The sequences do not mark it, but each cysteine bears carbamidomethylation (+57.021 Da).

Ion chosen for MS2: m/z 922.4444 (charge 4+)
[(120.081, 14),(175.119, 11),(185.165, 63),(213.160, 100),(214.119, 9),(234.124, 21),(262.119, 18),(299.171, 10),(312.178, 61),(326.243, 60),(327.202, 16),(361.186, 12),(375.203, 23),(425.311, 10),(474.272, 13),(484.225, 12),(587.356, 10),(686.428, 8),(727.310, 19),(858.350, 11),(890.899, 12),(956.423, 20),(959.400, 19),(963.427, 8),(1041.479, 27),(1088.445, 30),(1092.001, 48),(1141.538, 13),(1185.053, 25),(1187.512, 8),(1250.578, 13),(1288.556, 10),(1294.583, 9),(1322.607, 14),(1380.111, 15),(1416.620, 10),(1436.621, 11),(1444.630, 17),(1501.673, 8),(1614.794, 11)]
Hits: {"IVLVNFLEDGSMSVTGIMGHAVQTVETMNEGDHR": "secure"}
Chemical formula: C156H252N44O53S3 | Calculated monoisotopic mass: 3685.7539 Da | Error: -1.5 ppm | Matched intensity: 94% | Bond coverage: 24 of 33 | Protein match: Gem-associated protein 6 (GEMIN6, Q8WXD5) | Location: 44-77 | Observed mass: 3685.748 Da | Residues whose order the peaks leave open: I1-V2, N5-F6, G10-S11, G16-I17, G19-V22, N29-E30, G31-D32
Annotation: 120.081 -> imm(F) | 175.119 -> y1 | 185.165 -> a2 | 213.160 -> b2 | 214.119 -> VN internal | 234.124 -> NF-CO internal | 262.119 -> NF internal | 299.171 -> AVQ internal | 312.178 -> y2 | 326.243 -> b3 | 327.202 -> LVN internal | 361.186 -> VNF internal | 375.203 -> NFL internal | 425.311 -> b4 | 474.272 -> LVNF internal | 484.225 -> y4 | 686.428 -> b6 | 727.310 -> y6 | 858.350 -> y7 | 890.899 -> y16++ | 956.423 -> y17++ | 959.400 -> y8 | 963.427 -> y27+++ | 1041.479 -> y19++ | 1088.445 -> y9 | 1092.001 -> y20++ | 1141.538 -> y21++ | 1185.053 -> y22++ | 1187.512 -> y10 | 1250.578 -> y23++ | 1288.556 -> y11 | 1322.607 -> y25++ | 1380.111 -> y26++ | 1416.620 -> y12 | 1444.630 -> y27++

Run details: The sample was sourced from Homo sapiens. Fragmentation was done with HCD.